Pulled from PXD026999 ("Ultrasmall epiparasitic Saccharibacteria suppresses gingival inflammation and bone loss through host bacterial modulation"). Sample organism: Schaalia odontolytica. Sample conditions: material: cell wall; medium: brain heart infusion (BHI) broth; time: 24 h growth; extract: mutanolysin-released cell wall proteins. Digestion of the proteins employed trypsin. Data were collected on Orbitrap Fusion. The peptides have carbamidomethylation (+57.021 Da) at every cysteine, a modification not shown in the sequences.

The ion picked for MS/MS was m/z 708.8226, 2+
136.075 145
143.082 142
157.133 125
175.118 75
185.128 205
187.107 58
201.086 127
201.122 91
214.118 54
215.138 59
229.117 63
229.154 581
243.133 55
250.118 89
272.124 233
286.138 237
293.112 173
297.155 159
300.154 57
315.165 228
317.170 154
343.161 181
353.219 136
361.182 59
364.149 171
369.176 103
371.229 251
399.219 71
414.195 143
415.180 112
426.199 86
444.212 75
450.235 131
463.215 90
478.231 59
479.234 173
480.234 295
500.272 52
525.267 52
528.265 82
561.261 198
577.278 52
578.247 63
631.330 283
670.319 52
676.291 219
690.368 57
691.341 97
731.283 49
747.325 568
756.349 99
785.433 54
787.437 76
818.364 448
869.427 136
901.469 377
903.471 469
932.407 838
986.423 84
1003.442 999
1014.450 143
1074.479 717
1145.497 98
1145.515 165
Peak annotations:
mz,ion
143.082,b2
175.118,y1
201.086,internal AE
214.118,internal AAA
272.124,b3
315.165,a4
343.161,b4
361.182,y3
414.195,b5
561.261,y5
670.319,b8
676.291,y6
747.325,y7
818.364,y8
932.407,y9
986.423,y10-NH3
1003.442,y10
1074.479,y11
1145.515,y12
Possible peptides:
1. AAEAAANAADAEADR 0.99
Molecular formula: C55H89N19O25
Calculated monoisotopic mass: 1415.6277 Da
Matched intensity: 47%
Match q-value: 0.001
Organism: Schaalia odontolytica
Observed mass: 1415.631 Da